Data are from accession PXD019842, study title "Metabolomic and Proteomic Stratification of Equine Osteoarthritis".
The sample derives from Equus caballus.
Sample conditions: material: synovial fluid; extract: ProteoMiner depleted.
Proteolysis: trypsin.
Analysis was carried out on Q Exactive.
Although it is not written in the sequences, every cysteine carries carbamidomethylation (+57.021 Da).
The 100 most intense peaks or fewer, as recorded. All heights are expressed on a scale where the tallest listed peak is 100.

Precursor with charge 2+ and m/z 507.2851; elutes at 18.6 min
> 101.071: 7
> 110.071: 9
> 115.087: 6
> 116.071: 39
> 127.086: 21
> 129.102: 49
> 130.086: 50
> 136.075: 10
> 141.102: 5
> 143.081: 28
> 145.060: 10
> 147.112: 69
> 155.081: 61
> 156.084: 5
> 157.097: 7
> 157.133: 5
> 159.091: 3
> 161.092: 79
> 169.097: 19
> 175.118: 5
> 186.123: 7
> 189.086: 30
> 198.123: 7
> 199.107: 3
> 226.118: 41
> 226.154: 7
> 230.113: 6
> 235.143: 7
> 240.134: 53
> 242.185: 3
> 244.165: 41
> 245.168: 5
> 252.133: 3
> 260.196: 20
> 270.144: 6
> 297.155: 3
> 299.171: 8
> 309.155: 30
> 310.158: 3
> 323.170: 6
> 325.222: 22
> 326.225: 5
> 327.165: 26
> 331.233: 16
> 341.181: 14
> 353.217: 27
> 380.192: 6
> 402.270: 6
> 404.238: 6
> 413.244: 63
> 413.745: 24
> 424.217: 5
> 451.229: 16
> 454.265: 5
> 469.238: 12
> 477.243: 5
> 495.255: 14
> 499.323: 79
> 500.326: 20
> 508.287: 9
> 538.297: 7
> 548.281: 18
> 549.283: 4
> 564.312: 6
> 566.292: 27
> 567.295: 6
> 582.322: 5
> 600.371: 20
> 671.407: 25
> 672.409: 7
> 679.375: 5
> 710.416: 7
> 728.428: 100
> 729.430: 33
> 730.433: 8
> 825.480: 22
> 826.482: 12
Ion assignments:
147.112: y1
260.196: y2
331.233: y3
402.270: y4
499.323: y5
600.371: y6
671.407: y7
728.428: y8
825.480: y9
413.244: y9(2+)
189.086: b2
129.102: y1-H2O
130.086: y1-NH3
242.185: y2-H2O
710.416: y8-H2O
404.238: y9-H2O(2+)
161.092: a2
115.087: AA-CO internal
127.086: PG-CO internal
141.102: PA-CO internal
143.081: AA internal
155.081: PG internal
169.097: PA internal
199.107: TP internal
226.118: PGA internal
230.113: GAT internal
240.134: PAA internal
252.133: ATP-H2O internal
270.144: ATP internal
327.165: PGAT internal
341.181: ATPA internal
353.217: PAAI internal
424.217: PGATP internal
495.255: PGATPA internal
156.084: PG internal isotope
413.745: y9(2+) isotope
500.326: y5 isotope
672.409: y7 isotope
729.430: y8 isotope
730.433: y8 2nd isotope
826.482: y9 isotope
Leading candidate: TSPGATPAAIK
ID confidence: high, 99%
Chemical formula: C44H76N12O15
Error: +0.3 ppm
Explained intensity: 74%
Bond coverage: 9 of 10
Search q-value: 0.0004
Species: Equus caballus